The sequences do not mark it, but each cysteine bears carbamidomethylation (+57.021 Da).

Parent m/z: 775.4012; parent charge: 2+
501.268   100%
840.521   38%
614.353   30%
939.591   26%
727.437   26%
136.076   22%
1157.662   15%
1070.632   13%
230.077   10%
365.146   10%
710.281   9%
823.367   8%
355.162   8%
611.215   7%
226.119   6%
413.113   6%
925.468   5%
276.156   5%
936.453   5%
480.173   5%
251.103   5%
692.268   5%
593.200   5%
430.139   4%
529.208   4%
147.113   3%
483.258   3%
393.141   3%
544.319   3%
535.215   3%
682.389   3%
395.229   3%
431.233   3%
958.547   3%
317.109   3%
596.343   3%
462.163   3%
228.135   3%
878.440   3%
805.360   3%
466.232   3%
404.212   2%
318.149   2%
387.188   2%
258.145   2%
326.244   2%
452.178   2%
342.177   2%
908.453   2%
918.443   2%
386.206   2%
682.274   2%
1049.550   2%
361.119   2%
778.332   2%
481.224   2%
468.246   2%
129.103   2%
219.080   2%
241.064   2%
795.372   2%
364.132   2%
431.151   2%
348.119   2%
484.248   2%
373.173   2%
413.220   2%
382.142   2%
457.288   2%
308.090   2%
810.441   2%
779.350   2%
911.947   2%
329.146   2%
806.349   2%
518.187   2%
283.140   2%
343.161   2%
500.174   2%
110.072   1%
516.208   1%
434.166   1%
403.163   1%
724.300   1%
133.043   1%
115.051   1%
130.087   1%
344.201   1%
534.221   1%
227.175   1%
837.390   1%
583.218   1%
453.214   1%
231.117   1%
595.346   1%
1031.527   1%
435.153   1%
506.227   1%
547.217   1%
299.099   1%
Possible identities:
1. GGDYSMVILLPQEK, 0.99
Cleavages seen: 12 of 13
Fragment annotation: 115.051 b2, 129.103 y1-H2O, 130.087 y1-NH3, 136.076 imm(Y), 147.113 y1, 219.080 int. SM, 226.119 int. PQ, 227.175 int. IL, 230.077 b3, 231.117 int. MV, 251.103 int. YS, 258.145 y2-H2O, 276.156 y2, 318.149 int. SMV, 326.244 int. VIL, 344.201 int. MVI, 355.162 int. PQE, 364.132 int. YSM-H2O, 365.146 a4, 382.142 int. YSM, 386.206 y3-H2O, 387.188 y3-NH3, 393.141 b4, 404.212 y3, 431.233 int. SMVI, 452.178 a5, 457.288 int. MVIL, 462.163 b5-H2O, 468.246 int. LPQE, 480.173 b5, 483.258 y4-H2O, 501.268 y4, 583.218 a6, 593.200 b6-H2O, 596.343 y5-H2O, 611.215 b6, 614.353 y5, 692.268 b7-H2O, 710.281 b7, 727.437 y6, 795.372 a8, 805.360 b8-H2O, 823.367 b8, 840.521 y7, 908.453 a9, 918.443 b9-H2O, 936.453 b9, 939.591 y8, 1031.527 b10-H2O, 1070.632 y9, 1157.662 y10

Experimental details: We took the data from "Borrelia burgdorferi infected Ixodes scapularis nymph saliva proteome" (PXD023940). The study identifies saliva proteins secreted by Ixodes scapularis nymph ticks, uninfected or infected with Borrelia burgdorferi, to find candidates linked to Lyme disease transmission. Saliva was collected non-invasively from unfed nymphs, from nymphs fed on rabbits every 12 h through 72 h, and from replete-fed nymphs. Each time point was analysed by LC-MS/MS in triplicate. Conditions of this sample: organism: Ixodes scapularis; material: saliva. Digest: trypsin. Note that the instrument was Q Exactive.